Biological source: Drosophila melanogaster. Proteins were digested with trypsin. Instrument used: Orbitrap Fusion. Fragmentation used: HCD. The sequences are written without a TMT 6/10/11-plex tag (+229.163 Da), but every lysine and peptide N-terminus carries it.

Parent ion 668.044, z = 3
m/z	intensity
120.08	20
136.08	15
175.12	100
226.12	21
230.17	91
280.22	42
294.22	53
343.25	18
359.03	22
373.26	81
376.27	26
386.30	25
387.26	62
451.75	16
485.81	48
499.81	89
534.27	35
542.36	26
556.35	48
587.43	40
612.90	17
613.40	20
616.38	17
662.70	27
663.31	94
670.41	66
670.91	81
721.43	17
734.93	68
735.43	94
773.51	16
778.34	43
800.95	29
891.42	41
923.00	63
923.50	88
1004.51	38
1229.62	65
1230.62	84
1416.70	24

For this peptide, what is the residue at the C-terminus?
Arginine (R)

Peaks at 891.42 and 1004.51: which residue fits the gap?
A residue mass of 113.08, that of leucine or isoleucine (L/I), matches the observed gap of 113.09.

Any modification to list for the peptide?
No, none.

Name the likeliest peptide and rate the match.
KWPQLIDEMVER
How sure: very high, 99%

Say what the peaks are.
- 175.12: y1
- 534.27: y4
- 663.31: y5
- 778.34: y6
- 891.42: y7
- 1004.51: y8
- 1229.62: y10
- 587.43: b1
- 294.22: b1²⁺
- 773.51: b2
- 387.26: b2²⁺
- 499.81: b4²⁺
- 556.35: b5²⁺
- 612.90: b6²⁺
- 670.41: b7²⁺
- 734.93: b8²⁺
- 226.12: internal PQ
- 230.17: cleaved tag
- 613.40: b6²⁺+i
- 670.91: b7²⁺+i
- 735.43: b8²⁺+i
- 1230.62: y10+i

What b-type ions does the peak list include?
b1, b2, b4, b5, b6, b7 and b8.

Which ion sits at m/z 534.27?
The m/z 534.27 peak is y4, meaning the last 4 residues (MVER), charge 1+.